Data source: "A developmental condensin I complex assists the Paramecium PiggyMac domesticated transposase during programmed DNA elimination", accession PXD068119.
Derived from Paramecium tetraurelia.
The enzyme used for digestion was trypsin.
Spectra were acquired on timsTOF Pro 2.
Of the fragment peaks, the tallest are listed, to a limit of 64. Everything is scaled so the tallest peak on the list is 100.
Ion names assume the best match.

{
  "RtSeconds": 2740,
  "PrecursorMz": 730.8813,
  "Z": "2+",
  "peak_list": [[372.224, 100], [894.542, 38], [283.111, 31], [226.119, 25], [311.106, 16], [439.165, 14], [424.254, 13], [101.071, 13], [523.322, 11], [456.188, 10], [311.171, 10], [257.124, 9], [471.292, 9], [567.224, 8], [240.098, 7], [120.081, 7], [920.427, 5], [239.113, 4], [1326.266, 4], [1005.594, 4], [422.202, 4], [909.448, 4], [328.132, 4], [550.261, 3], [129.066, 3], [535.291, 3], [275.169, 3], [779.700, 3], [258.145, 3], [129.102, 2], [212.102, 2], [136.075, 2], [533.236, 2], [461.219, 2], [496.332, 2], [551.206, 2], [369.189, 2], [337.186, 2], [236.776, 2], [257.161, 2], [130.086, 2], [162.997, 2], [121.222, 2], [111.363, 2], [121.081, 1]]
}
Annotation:
m/z 101.071: Q immonium
m/z 120.081: F immonium
m/z 129.102: y1-H2O
m/z 130.086: y1-NH3
m/z 212.102: internal-PN
m/z 226.119: internal-QP
m/z 257.124: internal-QQ
m/z 257.161: y2-H2O
m/z 258.145: y2-NH3
m/z 275.169: y2
m/z 283.111: a2
m/z 311.106: b2
m/z 311.171: internal-PNV
m/z 372.224: y3
m/z 424.254: internal-PNVL
m/z 439.165: b3
m/z 471.292: y4
m/z 523.322: internal-PNVLV
m/z 567.224: b4
m/z 894.542: y8
Likeliest peptide: M[+31.9898]FQQPNVLVPQK, probable
Modified residues: dioxidation on M1
Calculated mass: 1459.7493 Da
Precursor mass error: -0.9 ppm
Matched intensity: 79%
Bonds covered: 6 of 11
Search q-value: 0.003
Protein: PiggyBac transposable element-derived protein domain-containing protein (GSPATT00012475001, A0D1N4)
Location: 999-1010
Protein's organism: Paramecium tetraurelia
Order taken from the database: M1-F2, P5-L8, Q11-K12